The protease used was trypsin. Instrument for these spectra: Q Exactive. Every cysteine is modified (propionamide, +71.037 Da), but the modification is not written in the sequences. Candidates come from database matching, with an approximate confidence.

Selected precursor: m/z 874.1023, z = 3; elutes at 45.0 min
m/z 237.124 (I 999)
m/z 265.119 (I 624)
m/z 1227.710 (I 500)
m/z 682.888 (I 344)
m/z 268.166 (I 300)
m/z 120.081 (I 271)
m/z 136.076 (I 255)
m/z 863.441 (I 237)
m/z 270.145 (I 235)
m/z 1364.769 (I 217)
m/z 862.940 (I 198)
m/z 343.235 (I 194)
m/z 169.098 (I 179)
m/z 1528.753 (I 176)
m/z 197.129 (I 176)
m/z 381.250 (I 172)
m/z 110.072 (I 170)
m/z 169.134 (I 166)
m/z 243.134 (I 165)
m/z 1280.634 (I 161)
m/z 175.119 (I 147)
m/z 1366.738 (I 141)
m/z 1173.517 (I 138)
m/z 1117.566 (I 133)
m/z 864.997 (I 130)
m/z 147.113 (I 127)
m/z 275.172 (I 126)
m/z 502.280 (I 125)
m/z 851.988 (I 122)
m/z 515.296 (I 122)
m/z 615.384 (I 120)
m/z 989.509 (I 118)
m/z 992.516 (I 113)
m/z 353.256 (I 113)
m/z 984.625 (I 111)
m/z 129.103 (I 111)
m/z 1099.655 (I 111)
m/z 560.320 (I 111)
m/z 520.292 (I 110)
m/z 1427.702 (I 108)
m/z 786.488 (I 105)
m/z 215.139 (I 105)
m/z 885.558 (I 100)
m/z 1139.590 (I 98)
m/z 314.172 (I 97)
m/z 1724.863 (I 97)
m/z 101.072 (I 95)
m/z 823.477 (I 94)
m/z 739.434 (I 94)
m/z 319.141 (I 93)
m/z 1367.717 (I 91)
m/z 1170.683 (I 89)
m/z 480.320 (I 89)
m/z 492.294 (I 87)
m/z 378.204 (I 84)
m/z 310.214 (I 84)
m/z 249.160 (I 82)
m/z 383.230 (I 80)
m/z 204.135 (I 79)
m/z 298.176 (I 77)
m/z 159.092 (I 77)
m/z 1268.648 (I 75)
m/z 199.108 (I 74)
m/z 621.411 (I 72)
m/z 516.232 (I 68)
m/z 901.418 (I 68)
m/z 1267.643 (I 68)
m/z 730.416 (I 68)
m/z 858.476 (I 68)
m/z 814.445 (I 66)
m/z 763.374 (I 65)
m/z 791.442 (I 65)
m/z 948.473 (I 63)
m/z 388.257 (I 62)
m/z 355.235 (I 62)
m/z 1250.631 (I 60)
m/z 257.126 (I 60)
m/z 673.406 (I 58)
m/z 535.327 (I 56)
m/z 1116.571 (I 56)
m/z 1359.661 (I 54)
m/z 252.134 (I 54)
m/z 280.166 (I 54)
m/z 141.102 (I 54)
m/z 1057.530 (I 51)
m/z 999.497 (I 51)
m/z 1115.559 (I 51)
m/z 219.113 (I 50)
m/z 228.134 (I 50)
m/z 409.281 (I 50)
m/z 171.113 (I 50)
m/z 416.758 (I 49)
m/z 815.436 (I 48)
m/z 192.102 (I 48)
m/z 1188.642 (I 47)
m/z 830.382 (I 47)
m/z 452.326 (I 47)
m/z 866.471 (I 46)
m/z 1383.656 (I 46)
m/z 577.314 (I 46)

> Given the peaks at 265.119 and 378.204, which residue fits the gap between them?
They sit 113.085 apart, and that matches leucine or isoleucine (L/I) (residue mass 113.084).

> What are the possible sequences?
TYIEAFGNPVTFYQMQDSGKPVK
How sure: 99%

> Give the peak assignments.
immonium Q 101.072 | immonium F 120.081 | y1-H2O 129.103 | immonium Y 136.076 | y1 147.113 | a2 237.124 | b2 265.119 | PVT-H2O internal 280.166 | PVT internal 298.176 | IEA internal 314.172 | FGN internal 319.141 | y3 343.235 | b3 378.204 | y6 615.384 | y7 730.416 | y8 858.476 | y15^2 862.940 | y15^2 13C 863.441 | y17^2 948.473 | y9 989.509 | y19^2 1057.530 | y10 1117.566 | y11 1280.634 | y12 1427.702 | y13 1528.753 | y15 1724.863
Looks chimeric with: APVIVQFSNGGAAFIAGK [z=2] - b2 169.098 | y2 204.135 | b3 268.166 | y3 275.172 | b4 381.250 | y4 388.257 | b5 480.320 | y5 535.327 | y9 791.442 | y11 992.516 | y12 1139.590 | y13 1267.643